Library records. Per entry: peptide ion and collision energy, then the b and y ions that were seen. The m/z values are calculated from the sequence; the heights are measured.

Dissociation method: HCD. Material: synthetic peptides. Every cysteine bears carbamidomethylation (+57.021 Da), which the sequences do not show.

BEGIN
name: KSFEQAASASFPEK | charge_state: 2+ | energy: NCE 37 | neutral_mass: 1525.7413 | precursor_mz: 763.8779
mass/charge,rel. int.,Annotation
373.208,100,y3
147.113,21,y1
520.277,16,y4
276.155,13,y2
907.452,13,y9
836.415,12,y8
765.378,11,y7
607.309,10,y5
762.378,7,b7
1007.479,7,b10
1035.510,7,y10
678.346,6,y6
691.341,6,b6
1154.548,6,b11
216.134,5,b2
920.447,5,b9
1164.553,5,y11
492.245,4,b4
620.304,4,b5
849.410,4,b8
1398.654,4,y13
1311.622,3,y12
363.203,2,b3
END

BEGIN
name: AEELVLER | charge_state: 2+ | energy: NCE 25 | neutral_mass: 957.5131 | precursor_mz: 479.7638
mass/charge,rel. int.,Annotation
758.441,100,y6
201.087,79,b2
516.314,64,y4
417.246,59,y3
629.398,51,y5
330.130,38,b3
304.162,17,y2
443.214,14,b4
175.119,9,y1
542.282,4,b5
887.483,4,y7
258.661,2,y4^2+
379.724,2,y6^2+
315.203,1,y5^2+
444.245,1,y7^2+
END

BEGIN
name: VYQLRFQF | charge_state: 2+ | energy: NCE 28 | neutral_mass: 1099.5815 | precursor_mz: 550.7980
mass/charge,rel. int.,Annotation
838.457,100,y6
710.398,43,y5
1001.520,25,y7
263.139,23,b2
597.314,15,y4
166.086,10,y1
391.198,10,b3
935.510,10,b7
660.383,9,b5
807.451,7,b6
501.264,6,y7^2+
419.732,3,y6^2+
294.145,2,y2
441.213,2,y3
468.259,2,b7^2+
END

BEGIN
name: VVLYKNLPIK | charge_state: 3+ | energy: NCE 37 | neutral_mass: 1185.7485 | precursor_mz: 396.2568
mass/charge,rel. int.,Annotation
357.250,100,y3
147.113,49,y1
712.472,31,y6
199.144,24,b2
584.377,24,y5
470.334,20,y4
875.535,19,y7
260.197,17,y2
438.271,8,y7^2+
356.739,4,y6^2+
312.228,3,b3
494.813,2,y8^2+
717.429,2,b6
988.619,2,y8
179.128,1,y3^2+
END

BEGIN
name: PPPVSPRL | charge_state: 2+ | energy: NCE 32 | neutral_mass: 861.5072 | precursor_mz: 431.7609
mass/charge,rel. int.,Annotation
668.409,100,y6
383.235,85,y7^2+
334.708,42,y6^2+
765.462,32,y7
472.288,19,y4
571.356,17,y5
195.113,8,b2
385.256,4,y3
132.102,3,y1
END

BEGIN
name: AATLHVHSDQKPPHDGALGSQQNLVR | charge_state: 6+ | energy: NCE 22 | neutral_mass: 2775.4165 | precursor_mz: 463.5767
mass/charge,rel. int.,Annotation
501.314,100,y4
644.994,95,b19^3+
588.292,86,b17^3+
274.187,64,y2
387.271,59,y3
629.373,36,y5
466.733,32,b9^2+
175.119,27,y1
625.987,27,b18^3+
674.005,27,b20^3+
143.081,23,b2
564.613,9,b16^3+
716.691,9,b21^3+
244.129,5,b3
315.190,5,y5^2+
END

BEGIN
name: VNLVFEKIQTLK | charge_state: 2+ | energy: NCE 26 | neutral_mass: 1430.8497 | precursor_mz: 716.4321
mass/charge,rel. int.,Annotation
327.203,100,b3
1006.593,100,y8
214.119,68,b2
609.876,48,y10^2+
1105.662,39,y9
666.898,38,y11^2+
859.525,27,y7
426.271,24,b4
553.334,22,y9^2+
730.482,20,y6
602.387,17,y5
147.113,15,y1
1218.746,14,y10
361.245,13,y3
489.303,12,y4
260.197,9,y2
503.800,9,y8^2+
943.561,8,b8
702.382,6,b6
1071.620,6,b9
573.340,5,b5
1285.751,5,b11
1172.667,4,b10
586.837,3,b10^2+
472.284,2,b8^2+
830.477,2,b7
END

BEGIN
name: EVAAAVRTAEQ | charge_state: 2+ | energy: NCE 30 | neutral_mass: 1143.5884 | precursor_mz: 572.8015
mass/charge,rel. int.,Annotation
916.485,100,y9
774.410,80,y7
703.373,56,y6
845.448,53,y8
229.118,46,b2
147.076,45,y1
604.305,36,y5
300.155,26,b3
998.527,13,b10
371.193,10,b4
869.484,8,b9
276.119,7,y2
442.230,7,b5
697.399,4,b7
387.709,3,y7^2+
448.204,3,y4
347.156,2,y3
423.227,2,y8^2+
458.746,2,y9^2+
798.447,2,b8
1015.553,1,y10
END

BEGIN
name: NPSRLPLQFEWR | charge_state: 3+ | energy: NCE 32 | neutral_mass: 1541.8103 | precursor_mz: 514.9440
mass/charge,rel. int.,Annotation
637.309,100,y4
765.368,54,y5
361.198,48,y2
666.365,47,y10^2+
714.891,42,y11^2+
490.241,35,y3
175.119,20,y1
568.320,12,b5
622.849,12,y9^2+
778.457,11,b7
333.190,7,b6^2+
319.158,6,y4^2+
878.452,6,y6
975.505,6,y7
212.103,3,b2
906.516,3,b8
284.664,2,b5^2+
383.188,2,y5^2+
455.236,2,b4
END

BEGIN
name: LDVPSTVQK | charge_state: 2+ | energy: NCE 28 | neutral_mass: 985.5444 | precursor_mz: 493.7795
mass/charge,rel. int.,Annotation
659.372,100,y6
229.118,35,b2
330.190,20,y6^2+
758.441,14,y7
873.468,10,y8
379.724,9,y7^2+
562.320,8,y5
328.187,7,b3
275.171,4,y2
147.113,3,y1
374.240,2,y3
475.287,2,y4
END